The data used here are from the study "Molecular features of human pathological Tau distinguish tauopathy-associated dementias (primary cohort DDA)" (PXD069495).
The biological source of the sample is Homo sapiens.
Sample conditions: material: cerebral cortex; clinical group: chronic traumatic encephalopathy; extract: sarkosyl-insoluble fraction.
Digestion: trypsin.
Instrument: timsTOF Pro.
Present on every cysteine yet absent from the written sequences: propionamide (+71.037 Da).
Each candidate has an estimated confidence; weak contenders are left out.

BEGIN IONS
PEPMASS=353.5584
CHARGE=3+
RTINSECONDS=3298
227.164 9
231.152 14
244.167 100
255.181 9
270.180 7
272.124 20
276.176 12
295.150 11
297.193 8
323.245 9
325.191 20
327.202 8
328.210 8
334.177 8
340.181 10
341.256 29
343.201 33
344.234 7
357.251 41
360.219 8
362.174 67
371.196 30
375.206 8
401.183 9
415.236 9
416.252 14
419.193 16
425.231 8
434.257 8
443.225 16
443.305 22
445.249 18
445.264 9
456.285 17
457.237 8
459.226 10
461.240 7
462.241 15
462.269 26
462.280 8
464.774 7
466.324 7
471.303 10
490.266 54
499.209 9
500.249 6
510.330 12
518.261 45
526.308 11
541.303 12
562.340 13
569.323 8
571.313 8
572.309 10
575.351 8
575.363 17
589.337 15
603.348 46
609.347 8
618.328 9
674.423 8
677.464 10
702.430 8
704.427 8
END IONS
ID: IKVDFVIPK
Probability correct: 98%
Also possible: none found
Modifications: none | Precursor error: -0.2 ppm | Intensity explained: 41% | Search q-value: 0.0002 | Taxon: Homo sapiens | Precursor neutral mass: 1057.653 Da | Residues the ladder does not order: I1-V3, P8-K9
Assigned peaks: 244.167 (y2), 362.174 (int VDF), 490.266 (int KVDF), 603.348 (b5), 357.251 (y3), 343.201 (b6-NH3(2+)), 341.256 (b3), 456.285 (b4), 323.245 (b3-H2O), 702.430 (b6), 674.423 (a6), 461.240 (int VDFV), 464.774 (y8-NH3(2+))